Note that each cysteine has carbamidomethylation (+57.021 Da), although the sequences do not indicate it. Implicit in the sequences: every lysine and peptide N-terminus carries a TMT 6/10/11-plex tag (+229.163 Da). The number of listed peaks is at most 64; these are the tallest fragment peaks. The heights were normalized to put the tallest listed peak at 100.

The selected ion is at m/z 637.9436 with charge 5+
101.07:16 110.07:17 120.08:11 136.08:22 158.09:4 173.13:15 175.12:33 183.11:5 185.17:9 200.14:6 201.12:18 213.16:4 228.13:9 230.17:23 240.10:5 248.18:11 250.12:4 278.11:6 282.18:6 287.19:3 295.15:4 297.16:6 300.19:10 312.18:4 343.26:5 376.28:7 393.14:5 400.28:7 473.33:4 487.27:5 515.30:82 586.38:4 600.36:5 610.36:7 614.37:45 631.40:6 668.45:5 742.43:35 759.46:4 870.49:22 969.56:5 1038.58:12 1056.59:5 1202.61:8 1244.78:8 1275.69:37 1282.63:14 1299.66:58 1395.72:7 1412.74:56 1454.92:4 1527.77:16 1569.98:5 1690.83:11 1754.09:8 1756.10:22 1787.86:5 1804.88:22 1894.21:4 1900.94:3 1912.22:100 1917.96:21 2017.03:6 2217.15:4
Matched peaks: 101.07 imm. Q | 110.07 imm. H | 136.08 imm. Y | 158.09 y1-17 | 173.13 int SL-28 | 175.12 y1 | 183.11 int SL-18 | 185.17 int LV-28 | 200.14 int VQ-28 | 201.12 int SL | 213.16 int LV | 228.13 int VQ | 230.17 tag ion | 250.12 int NY-28 | 278.11 int NY | 282.18 int VSL-18 | 287.19 b1 | 295.15 y2-17 | 300.19 int VSL | 312.18 y2 | 393.14 int NYD | 400.28 b2 | 515.30 b3 | 586.38 a4 | 614.37 b4 | 742.43 b5 | 870.49 b6 | 969.56 b7 | 1038.58 b8-18 | 1056.59 b8 | 1202.61 y9 | 1282.63 y10-17 | 1299.66 y10 | 1395.72 y11-17 | 1412.74 y11 | 1527.77 y12 | 1690.83 y13 | 1787.86 y14-17 | 1804.88 y14 | 1900.94 y15-17 | 1917.96 y15 | 2017.03 y16 | 2217.15 y18
Peptide matches:
1. GIDVQQVSLVINYDLPTNRENYIHR	secure
Chemical formula: C138[13C]4H226N39[15N]O43
Calculated mass: 3184.6832 Da
Precursor mass error: -0.5 ppm
Cleavages seen: 18 of 24
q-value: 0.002
Residues whose order the peaks leave open: T17-I23

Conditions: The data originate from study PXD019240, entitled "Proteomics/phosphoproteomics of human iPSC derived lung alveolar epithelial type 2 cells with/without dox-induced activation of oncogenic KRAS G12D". The origin of the sample is Homo sapiens. Experimental condition: strain: iPSC line with NKX2-1 GFP and SFTPC tdTomato reporters; material: iPSC-derived alveolar epithelial type 2 cells; genotype: doxycycline-inducible KRAS G12D in AAVS1; extract: whole proteome; tmt mix: doxycycline vs vehicle. Protease used: trypsin. Acquisition instrument: Q Exactive HF-X. Processing: isotope clusters collapsed and converted to charge 1; other peaks left as measured.